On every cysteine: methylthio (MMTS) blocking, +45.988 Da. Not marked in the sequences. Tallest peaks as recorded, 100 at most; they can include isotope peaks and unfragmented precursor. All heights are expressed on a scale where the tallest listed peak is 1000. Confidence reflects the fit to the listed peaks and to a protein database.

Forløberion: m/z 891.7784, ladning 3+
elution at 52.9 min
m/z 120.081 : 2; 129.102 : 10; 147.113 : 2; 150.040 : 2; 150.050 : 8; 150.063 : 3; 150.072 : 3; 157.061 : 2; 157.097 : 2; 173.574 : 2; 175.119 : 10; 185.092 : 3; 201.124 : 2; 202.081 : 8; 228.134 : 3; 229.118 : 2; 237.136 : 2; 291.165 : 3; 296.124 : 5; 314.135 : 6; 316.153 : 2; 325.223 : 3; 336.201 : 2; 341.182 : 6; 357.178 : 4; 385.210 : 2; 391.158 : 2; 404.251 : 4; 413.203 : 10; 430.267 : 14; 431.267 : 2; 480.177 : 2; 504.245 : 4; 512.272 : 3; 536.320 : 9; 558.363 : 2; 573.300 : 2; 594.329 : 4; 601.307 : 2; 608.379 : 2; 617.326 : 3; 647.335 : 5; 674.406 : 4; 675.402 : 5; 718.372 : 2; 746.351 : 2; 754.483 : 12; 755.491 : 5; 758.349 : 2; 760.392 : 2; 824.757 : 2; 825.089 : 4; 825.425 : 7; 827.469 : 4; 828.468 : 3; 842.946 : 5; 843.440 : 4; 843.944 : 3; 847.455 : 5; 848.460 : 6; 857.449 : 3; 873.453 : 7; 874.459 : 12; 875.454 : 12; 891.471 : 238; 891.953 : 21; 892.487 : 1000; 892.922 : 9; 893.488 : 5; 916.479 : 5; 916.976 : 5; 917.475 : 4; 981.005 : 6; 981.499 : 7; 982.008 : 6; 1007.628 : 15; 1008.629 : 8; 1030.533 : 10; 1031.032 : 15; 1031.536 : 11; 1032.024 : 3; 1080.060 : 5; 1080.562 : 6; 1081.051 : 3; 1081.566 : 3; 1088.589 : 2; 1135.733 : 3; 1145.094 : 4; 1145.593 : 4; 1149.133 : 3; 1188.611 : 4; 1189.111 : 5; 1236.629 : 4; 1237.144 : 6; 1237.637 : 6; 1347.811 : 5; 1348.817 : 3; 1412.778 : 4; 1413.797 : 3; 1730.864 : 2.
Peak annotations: y1+ +K = 147.113 | y4+ +PSV = 430.267 | y5+ +K = 558.363 | y7+ +PV = 754.483 | y10+ +PGV = 1007.628 | y11+ +K = 1135.733 | y13+ +PD = 1347.811 | y13++ = 674.406 | y16++ +STC = 842.946 | y17++ +F = 916.479 | y18++ +E = 981.005 | y19++ +V = 1030.533 | y20++ +V = 1080.060 | y23++ +PSE = 1236.629 | y23+++ = 824.757 | b2+ +SN = 202.081 | y1-H2O+ = 129.102 | internal-PSE-H2O = 296.124 | internal-PSE = 314.135 | internal-SEV = 316.153 | internal-PVK = 325.223 | internal-PDK = 341.182 | internal-PSEV = 413.203 | internal-PSEVV = 512.272 | internal-PDKPGV = 594.329 | internal-PVKPSV = 608.379 | imm(F) = 120.081 | y4+ iso1 = 431.267 | y7+ iso1 = 755.491 | y23+++ iso1 = 825.089 | y23+++ iso2 = 825.425 | y17++ iso1 = 916.976 | y17++ iso2 = 917.475 | y18++ iso1 = 981.499 | y18++ iso2 = 982.008 | y10+ iso1 = 1008.629 | y19++ iso1 = 1031.032 | y19++ iso2 = 1031.536 | y20++ iso1 = 1080.562 | y13+ iso1 = 1348.817
ID: SNPSEVVEFSTCPDKPGVPVKPSVK
Confidence in the match: very high, 99%
Calculated monoisotopic mass: 2672.3190 Da
Mass error: -2.1 ppm
Share of listed intensity explained: 14%
Bond coverage: 13 of 24
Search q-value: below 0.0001
Taxon: Mus musculus
Measured neutral mass: 2672.313 Da
Order not fixed by the main ion series: S1-N2, P3-E5, S10-C12, P13-D14, P16-V18, P19-V20, P22-V24

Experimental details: The sample under study is from Mus musculus. Recorded for this sample: material: lacrimal gland; strain: BALB/c; health: healthy control; time: 38 weeks of age; extract: urea lysate, S-Trap tryptic digest. The protease used was trypsin. These are HCD spectra acquired on Orbitrap Fusion ETD.